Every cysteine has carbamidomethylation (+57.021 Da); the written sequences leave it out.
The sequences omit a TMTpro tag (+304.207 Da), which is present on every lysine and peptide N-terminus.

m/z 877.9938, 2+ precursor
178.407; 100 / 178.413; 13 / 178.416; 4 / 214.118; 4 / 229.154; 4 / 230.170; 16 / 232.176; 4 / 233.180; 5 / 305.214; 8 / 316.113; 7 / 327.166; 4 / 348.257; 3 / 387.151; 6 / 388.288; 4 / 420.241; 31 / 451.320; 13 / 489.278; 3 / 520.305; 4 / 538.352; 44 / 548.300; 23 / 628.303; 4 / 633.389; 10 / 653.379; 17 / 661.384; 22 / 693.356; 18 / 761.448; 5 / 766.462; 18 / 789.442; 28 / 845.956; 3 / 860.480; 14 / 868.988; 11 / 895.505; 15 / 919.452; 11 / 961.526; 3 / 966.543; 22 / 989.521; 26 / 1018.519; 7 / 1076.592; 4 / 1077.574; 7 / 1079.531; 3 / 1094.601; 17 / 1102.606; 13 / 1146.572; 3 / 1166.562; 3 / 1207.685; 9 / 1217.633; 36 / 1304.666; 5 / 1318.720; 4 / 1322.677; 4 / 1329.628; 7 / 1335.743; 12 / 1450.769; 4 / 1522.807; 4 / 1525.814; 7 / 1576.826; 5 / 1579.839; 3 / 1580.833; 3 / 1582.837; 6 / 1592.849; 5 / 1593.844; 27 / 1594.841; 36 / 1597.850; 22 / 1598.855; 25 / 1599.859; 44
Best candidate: DQIQAELDSK
How sure: 99%
Next best: none
Chemical formula: C63[13C]14H129N15[15N]4O26; Explained intensity: 49%; Bond coverage: 9 of 9; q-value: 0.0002; Protein: Sorting nexin-7 (SNX7, Q9UNH6); Protein positions: 289-298; Species: Homo sapiens; Neutral mass: 1753.973 Da; Stretches of unproven order: none
Peak labels: 538.352 (y2) | 1217.633 (b8) | 420.241 (b1) | 789.442 (b4) | 989.521 (b6) | 548.300 (b2) | 661.384 (b3) | 966.543 (y6) | 766.462 (y4) | 1094.601 (y7) | 653.379 (y3) | 895.505 (y5) | 860.480 (b5) | 1102.606 (b7) | 451.320 (y1) | 1335.743 (y9) | 868.988 (prec-H2O 2+) | 633.389 (a3) | 1207.685 (y8) | 305.214 (whole tag) | 1077.574 (y7-NH3) | 761.448 (a4) | 1304.666 (b9) | 1076.592 (y7-H2O) | 1318.720 (y9-NH3) | 520.305 (a2) | 961.526 (a6)

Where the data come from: Sampled organism(s): Homo sapiens. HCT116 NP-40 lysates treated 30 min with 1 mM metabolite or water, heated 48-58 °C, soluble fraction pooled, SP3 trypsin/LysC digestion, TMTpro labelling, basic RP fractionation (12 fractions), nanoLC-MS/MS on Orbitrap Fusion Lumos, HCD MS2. Recorded for this sample: strain: HCT116; material: cell lysate; extract: soluble fraction after 48-58 °C heat gradient; multiplexed treatments: water control, O-acetyl-ADP-ribose, ADP-ribose, nicotinamide, NAD, AMP (1 mM each). Digested with trypsin. Spectra were recorded on Orbitrap Fusion Lumos using HCD fragmentation.